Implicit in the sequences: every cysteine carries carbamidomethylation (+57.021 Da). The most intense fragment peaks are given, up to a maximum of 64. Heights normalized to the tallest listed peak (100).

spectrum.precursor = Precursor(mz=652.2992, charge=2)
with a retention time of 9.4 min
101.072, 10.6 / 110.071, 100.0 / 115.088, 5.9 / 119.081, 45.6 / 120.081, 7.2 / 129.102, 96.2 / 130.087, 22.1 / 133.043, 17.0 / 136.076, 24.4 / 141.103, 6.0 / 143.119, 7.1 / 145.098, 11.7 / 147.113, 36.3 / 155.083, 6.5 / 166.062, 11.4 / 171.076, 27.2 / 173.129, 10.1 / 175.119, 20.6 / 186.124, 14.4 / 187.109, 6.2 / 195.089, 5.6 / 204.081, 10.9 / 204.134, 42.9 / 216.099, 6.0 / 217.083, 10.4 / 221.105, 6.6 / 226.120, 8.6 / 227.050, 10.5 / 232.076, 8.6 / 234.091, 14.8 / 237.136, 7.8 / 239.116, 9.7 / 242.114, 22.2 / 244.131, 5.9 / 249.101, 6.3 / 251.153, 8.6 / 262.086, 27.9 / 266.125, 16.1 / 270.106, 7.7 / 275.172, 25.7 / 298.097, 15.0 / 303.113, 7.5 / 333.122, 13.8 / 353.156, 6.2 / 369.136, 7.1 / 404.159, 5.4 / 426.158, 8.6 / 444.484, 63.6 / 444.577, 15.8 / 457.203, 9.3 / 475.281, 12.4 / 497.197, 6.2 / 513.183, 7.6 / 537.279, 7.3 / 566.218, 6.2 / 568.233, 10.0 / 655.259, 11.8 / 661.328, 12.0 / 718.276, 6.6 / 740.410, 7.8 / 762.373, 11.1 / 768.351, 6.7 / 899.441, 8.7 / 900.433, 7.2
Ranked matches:
#1 TCAACHQSLAGK, probability 99%
Source protein: Four and a half LIM domains protein 3 (CLF_102163, G7Y7E2)
Taxon: Clonorchis sinensis
Peptide ends: one end was not made by the enzyme
Residues the ladder does not order: T1-C2, H6-Q7, S8-L9
Fragment assignments:
101.072,imm Q
110.071,imm H
129.102,y1-H2O
130.087,y1-NH3
133.043,imm C(cam)
147.113,y1
186.124,y2-H2O
187.109,y2-NH3
204.134,y2
234.091,a2
262.086,b2
275.172,y3
303.113,int. CAA
333.122,b3
353.156,int. HQS
369.136,int. ACH
404.159,b4
426.158,int. CHQ
475.281,y5
497.197,int. ACHQ
740.410,y7
900.433,y8

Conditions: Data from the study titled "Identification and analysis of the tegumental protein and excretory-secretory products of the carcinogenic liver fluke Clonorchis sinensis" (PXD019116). The study covers Rattus norvegicus and Clonorchis sinensis. Proteins in urea lysis buffer were acetone precipitated, reduced, alkylated and trypsin digested, then desalted on Strata X SPE. NanoLC (EASY-nLC 1000, C18) coupled to an LTQ Orbitrap Elite, data-dependent top-20 HCD. Enzyme: trypsin. These spectra were measured on LTQ Orbitrap Elite.